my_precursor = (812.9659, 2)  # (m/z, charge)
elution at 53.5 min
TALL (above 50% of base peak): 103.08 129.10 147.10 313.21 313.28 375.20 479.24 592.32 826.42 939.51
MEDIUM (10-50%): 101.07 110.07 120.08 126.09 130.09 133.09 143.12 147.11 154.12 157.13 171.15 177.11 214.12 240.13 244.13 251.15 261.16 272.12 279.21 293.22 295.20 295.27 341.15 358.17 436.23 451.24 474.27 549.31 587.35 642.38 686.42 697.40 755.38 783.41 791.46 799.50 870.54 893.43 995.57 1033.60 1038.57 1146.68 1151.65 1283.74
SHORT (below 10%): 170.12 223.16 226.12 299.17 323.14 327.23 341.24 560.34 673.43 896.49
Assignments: 147.11 -> y1 +K; 261.16 -> y2 +N; 375.20 -> y3 +N; 474.27 -> y4 +V; 587.35 -> y5 +L; 686.42 -> y6 +V; 799.50 -> y7 +L; 870.54 -> y8 +A; 1033.60 -> y9 +Y; 1146.68 -> y10 +L; 1283.74 -> y11 +H; 642.38 -> y11++; 214.12 -> b2 +[+43.0058]-GL; 479.24 -> b4 +QH; 592.32 -> b5 +L; 755.38 -> b6 +Y; 826.42 -> b7 +A; 939.51 -> b8 +L; 1038.57 -> b9 +V; 1151.65 -> b10 +L; 129.10 -> y1-H2O; 130.09 -> y1-NH3; 244.13 -> y2-NH3; 358.17 -> y3-NH3; 451.24 -> a4; 223.16 -> internal HL-CO; 251.15 -> internal HL; 101.07 -> immonium Q; 110.07 -> immonium H
Possible peptides:
#1 [+43.0058]-GLQHLYALVLVNNK (85%)
Mods: carbamylation on the N-terminus
Elemental formula: C74H121N21O20
Calculated mass: 1623.9097 Da
Protein's organism: Mus musculus

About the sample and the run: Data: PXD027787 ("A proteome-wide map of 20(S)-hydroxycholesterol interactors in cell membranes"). Derived from Mus musculus. Sample details: strain: NIH3T3; material: cell lysate; extract: biotinylated 20(S)-hydroxycholesterol probe pulldown. Protease used: trypsin. The peptide ions were fragmented by HCD.